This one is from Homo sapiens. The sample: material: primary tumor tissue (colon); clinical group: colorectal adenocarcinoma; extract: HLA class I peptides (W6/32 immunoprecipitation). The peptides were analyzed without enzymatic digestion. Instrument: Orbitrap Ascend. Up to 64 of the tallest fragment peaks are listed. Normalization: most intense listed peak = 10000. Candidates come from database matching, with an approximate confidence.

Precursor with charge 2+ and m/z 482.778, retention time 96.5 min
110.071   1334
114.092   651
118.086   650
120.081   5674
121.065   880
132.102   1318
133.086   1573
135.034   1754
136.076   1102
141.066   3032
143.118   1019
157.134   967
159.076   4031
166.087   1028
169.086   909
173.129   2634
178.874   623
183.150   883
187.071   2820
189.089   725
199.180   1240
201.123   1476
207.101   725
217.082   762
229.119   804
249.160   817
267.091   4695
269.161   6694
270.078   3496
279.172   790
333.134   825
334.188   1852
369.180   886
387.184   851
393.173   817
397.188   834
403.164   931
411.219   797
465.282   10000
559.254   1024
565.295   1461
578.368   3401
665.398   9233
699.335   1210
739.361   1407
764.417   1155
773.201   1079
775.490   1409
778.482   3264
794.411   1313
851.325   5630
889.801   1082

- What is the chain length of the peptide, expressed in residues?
  It contains 9 residues.

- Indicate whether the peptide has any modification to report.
  Modifications to report: none.

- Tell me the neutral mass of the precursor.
  Subtract 1.00728 from the m/z and multiply the result by 2: 963.541 Da.

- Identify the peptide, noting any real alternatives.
  1) GELSLPVHL - 0.99

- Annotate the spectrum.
  y1 = 132.10; y2 = 269.16; y4 = 465.28; y5 = 578.37; y6 = 665.40; y7 = 778.48; b2 = 187.07; b4 = 387.18; y1-H2O = 114.09; b4-H2O = 369.18; a2 = 159.08; internal-LS-CO = 173.13; internal-LS = 201.12; internal-PVH = 334.19; H immonium = 110.07

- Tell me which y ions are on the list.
  y1, y2, y4, y5, y6 and y7.

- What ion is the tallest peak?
  That peak, m/z 465.282, is y4: the last 4 residues (PVHL), charge 1+.

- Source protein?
  FIGNL1-interacting regulator of recombination and mitosis (FIRRM, Q9NSG2), residues 392 to 400.